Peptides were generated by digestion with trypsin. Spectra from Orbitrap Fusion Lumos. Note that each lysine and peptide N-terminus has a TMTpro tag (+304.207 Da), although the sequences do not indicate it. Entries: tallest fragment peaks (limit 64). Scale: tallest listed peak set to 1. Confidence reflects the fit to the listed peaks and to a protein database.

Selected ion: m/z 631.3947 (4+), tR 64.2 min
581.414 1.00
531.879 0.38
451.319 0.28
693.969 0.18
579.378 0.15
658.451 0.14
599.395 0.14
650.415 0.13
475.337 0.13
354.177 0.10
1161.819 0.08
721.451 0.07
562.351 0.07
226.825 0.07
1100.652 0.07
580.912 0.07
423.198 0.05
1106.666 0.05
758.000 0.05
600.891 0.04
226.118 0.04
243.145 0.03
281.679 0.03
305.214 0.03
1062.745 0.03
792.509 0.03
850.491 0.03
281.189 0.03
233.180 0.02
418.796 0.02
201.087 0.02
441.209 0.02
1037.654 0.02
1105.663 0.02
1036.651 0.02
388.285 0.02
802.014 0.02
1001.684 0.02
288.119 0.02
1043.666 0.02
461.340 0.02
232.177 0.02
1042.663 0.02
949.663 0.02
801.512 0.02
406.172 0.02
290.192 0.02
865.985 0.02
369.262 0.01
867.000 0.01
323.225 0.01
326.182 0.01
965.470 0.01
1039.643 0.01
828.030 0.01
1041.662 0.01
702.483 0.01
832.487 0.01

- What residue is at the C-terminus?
  K, lysine.

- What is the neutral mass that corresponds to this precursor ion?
  The neutral mass is 2521.550 Da, from (m/z − 1.00728) × 4.

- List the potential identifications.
  KVILVPGAQSAEAAQK, 99%

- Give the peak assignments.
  [(201.09, "AE internal"), (226.12, "PGA internal"), (281.68, "y2-NH3(2+)"), (288.12, "SAE internal"), (290.19, "y2(2+)"), (305.21, "intact tag"), (354.18, "PGAQ internal"), (369.26, "b1(2+)"), (418.80, "b2(2+)"), (441.21, "PGAQS internal"), (451.32, "y1"), (475.34, "b3(2+)"), (531.88, "b4(2+)"), (562.35, "y2-NH3"), (579.38, "y2"), (581.41, "b5(2+)"), (650.42, "y3"), (658.45, "b7(2+)"), (693.97, "b8(2+)"), (721.45, "y4"), (758.00, "b9(2+)"), (792.51, "b10-H2O(2+)"), (801.51, "b10(2+)"), (802.01, "b10(2+) M+1"), (828.03, "b11-H2O(2+)"), (832.49, "y5-H2O"), (850.49, "y5"), (949.66, "b3"), (1062.75, "b4"), (1161.82, "b5")]